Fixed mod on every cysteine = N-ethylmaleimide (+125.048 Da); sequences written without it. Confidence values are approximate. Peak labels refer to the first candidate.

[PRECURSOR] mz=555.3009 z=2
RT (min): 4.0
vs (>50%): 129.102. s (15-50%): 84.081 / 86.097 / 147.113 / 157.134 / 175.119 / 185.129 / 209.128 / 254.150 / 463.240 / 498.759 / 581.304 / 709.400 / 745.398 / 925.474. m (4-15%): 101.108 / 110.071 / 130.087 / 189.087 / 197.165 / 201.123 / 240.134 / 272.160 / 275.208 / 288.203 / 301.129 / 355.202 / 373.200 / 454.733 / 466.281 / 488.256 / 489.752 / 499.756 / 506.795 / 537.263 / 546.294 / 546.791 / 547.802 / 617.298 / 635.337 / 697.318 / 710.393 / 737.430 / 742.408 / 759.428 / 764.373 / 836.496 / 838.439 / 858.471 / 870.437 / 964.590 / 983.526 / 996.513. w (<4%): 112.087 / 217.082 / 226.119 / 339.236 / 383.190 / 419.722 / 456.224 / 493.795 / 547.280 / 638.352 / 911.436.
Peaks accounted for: 175.119 [y1 +R], 466.281 [y3 +YK], 581.304 [y4 +D], 709.400 [y5 +K], 355.202 [y5++], 838.439 [y6 +E], 419.722 [y6++], 925.474 [y7 +S], 463.240 [y7++], 996.513 [y8 +A], 498.759 [y8++], 185.129 [b2 +IA], 272.160 [b3 +S], 489.752 [y8-H2O++], 254.150 [b3-H2O], 383.190 [b4-H2O], 157.134 [a2], 546.294 [parent-H2O++], 546.791 [parent-NH3++], 189.087 [internal SE-CO], 217.082 [internal SE], 84.081 [immonium K-NH3], 86.097 [immonium L/I], 101.108 [immonium K], 112.087 [immonium R-NH3]
Assignment: IASEKDYKR (prob. 0.99)
Modified residues: none
Chemical formula: C48H80N14O16
Calculated mass: 1108.5877 Da
Matched intensity: 54%
Observed mass: 1108.587 Da

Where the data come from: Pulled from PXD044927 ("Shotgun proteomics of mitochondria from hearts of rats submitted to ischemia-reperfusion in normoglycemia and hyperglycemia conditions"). Source species: Rattus norvegicus. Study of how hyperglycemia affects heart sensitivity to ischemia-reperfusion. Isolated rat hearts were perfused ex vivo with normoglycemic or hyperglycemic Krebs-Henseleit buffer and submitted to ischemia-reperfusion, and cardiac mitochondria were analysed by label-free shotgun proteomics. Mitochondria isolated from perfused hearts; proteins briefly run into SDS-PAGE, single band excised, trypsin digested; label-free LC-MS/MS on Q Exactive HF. Recorded for this sample: material: cardiac mitochondria; treatment: ex vivo ischemia-reperfusion; medium: hyperglycemic Krebs-Henseleit buffer. Enzyme used for proteolysis: trypsin. Acquired on Q Exactive HF.